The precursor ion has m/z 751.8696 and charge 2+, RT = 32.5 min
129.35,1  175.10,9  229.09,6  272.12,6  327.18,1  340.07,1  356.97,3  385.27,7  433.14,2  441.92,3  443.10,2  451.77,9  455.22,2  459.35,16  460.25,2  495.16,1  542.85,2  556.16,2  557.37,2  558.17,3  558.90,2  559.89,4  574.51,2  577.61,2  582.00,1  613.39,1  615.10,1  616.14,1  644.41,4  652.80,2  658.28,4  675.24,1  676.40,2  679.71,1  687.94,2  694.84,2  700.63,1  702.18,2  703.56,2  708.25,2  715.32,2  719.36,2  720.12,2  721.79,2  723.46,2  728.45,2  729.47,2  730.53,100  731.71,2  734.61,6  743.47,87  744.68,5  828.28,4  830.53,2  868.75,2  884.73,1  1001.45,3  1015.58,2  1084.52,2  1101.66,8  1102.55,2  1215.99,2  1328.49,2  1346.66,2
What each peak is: 175.10 -> y1 +R | 459.35 -> y3 +QR | 451.77 -> y7²⁺ | 559.89 -> y9²⁺ +SE | 702.18 -> y12²⁺ +GNI | 272.12 -> b3 +(+43.01)-GGN | 385.27 -> b4 +I | 828.28 -> b8 | 1328.49 -> b12 | 556.16 -> y4-H2O | 658.28 -> y5-NH3 | 1101.66 -> y9-NH3 | 455.22 -> b5-NH3 | 460.25 -> y3 iso1 | 1102.55 -> y9-NH3 iso1
Peptide call: (+43.01)-GGNISEQVTDQRR
Confidence: moderate
Observed mass: 1501.725 Da

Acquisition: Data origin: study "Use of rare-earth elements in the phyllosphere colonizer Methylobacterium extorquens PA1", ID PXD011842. The sample was prepared from Methylorubrum extorquens PA1. The digesting enzyme was trypsin. The spectra come from Orbitrap Fusion, and fragmentation was by HCD. Fragments were measured at unit resolution, so match them within 0.5 m/z.